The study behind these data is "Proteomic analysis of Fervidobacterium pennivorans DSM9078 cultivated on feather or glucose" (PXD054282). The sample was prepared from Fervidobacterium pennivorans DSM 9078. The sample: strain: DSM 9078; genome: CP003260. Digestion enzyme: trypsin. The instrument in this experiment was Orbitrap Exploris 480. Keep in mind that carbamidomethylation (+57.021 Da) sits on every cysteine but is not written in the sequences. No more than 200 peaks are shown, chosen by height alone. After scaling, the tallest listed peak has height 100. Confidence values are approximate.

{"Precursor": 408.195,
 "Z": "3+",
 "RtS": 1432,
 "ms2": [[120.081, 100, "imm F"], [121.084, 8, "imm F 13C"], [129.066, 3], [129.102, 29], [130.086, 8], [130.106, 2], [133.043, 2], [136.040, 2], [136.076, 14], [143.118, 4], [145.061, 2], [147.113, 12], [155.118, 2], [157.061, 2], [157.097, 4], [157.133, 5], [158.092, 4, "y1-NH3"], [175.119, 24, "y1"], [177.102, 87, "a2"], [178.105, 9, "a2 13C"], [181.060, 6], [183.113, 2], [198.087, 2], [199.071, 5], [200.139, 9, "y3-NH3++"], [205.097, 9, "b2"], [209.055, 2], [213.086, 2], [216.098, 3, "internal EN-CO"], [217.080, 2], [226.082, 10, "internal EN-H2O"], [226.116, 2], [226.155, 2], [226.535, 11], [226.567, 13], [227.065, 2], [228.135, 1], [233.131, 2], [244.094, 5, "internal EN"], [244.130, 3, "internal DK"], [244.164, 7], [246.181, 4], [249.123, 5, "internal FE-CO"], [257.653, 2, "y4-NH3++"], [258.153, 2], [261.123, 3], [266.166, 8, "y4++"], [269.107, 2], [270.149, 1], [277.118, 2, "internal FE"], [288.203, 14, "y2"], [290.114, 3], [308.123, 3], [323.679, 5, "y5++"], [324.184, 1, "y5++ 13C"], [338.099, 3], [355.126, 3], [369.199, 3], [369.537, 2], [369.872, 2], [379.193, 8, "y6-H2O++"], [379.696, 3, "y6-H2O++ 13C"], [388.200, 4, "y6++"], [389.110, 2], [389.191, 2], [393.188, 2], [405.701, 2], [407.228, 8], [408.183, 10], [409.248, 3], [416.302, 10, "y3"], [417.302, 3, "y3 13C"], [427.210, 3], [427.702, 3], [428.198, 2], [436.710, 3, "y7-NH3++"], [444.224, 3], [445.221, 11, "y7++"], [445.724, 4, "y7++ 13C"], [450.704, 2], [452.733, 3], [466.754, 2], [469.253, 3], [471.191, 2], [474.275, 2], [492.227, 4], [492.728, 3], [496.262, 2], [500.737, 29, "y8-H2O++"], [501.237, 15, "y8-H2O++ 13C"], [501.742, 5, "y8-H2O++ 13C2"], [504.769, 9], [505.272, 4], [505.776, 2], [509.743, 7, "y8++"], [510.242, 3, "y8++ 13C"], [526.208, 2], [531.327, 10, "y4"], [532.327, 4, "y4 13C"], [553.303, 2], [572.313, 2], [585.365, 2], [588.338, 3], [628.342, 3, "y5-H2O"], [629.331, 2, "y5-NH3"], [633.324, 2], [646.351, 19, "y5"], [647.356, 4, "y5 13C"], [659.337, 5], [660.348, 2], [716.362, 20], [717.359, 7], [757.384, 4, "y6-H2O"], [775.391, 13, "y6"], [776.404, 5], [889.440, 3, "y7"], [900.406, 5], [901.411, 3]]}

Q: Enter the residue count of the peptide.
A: Peptide length = 10 residues.

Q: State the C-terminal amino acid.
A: Arginine, symbol R.

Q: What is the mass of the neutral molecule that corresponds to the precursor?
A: 1221.563 Da, i.e. (m/z − 1.00728) × 3.

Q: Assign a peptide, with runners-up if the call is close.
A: GFENEDDKLR, very high

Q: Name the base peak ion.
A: Ion imm F is the peak at m/z 120.081: the immonium ion of phenylalanine.

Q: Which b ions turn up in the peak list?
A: b2.